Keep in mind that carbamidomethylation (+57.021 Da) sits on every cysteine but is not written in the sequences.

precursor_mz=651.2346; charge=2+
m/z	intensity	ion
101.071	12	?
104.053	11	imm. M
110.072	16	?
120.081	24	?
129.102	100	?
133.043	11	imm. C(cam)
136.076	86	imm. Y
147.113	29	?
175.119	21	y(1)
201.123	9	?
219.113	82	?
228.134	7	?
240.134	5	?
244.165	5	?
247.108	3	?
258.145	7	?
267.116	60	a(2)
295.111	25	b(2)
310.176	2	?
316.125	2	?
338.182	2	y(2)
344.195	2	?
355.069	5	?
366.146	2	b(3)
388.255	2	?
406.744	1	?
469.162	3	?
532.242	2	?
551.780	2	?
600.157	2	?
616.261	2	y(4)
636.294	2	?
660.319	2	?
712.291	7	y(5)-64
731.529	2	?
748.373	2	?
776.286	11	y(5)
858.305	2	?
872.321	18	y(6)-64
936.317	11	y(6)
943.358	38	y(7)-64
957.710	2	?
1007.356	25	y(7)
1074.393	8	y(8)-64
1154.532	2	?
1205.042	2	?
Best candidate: YMACCM[Oxidation]MYR
ID confidence: possible
Other contenders: YMACCMM[Oxidation]YR [possible]
Precursor neutral mass: 1300.455 Da

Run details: Protein cleavage by trypsin. Instrument | Q Exactive HF.